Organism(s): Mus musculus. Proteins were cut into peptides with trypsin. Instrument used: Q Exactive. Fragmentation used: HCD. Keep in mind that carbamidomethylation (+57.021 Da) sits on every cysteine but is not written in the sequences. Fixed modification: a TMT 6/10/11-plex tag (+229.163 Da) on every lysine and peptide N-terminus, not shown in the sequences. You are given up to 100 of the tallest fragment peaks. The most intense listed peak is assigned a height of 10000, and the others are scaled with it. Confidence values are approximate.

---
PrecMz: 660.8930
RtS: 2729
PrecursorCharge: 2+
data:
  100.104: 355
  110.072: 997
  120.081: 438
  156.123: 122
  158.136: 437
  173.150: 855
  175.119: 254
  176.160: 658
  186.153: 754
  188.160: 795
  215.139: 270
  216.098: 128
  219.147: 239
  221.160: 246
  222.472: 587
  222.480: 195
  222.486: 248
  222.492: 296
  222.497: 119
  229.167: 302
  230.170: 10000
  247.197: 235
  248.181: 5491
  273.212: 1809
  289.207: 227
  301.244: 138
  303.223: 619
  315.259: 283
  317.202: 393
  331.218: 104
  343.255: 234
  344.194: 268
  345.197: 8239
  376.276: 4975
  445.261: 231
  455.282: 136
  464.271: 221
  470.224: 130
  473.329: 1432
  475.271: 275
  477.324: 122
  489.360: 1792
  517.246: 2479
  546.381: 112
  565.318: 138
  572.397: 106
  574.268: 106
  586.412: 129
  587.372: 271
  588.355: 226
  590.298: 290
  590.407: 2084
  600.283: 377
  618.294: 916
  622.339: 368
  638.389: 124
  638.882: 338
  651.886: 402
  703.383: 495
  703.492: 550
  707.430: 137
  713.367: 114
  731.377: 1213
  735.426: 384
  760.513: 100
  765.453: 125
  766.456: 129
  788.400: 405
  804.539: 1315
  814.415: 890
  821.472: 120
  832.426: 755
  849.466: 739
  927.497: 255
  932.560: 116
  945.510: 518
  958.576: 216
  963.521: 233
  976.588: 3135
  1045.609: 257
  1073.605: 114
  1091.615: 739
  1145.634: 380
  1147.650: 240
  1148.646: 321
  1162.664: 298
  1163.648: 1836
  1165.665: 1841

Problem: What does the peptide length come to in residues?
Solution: The peptide has 8 residues.

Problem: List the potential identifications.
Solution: N[Deamidated]GDTITIK
Match probability: 0.99

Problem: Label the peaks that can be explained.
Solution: int TI = 215.139 | tag ion = 230.170 | a1 = 317.202 | b1 = 345.197 | y1 = 376.276 | y2 = 489.360 | b3 = 517.246 | y3-H2O = 572.397 | a4 = 590.298 | y3 = 590.407 | b4-H2O = 600.283 | b4 = 618.294 | prec-H2O 2+ = 651.886 | a5 = 703.383 | y4 = 703.492 | b5-H2O = 713.367 | b5 = 731.377 | y5 = 804.539 | b6-H2O = 814.415 | b6 = 832.426 | b7-H2O = 927.497 | b7 = 945.510 | y7-H2O = 958.576 | y7 = 976.588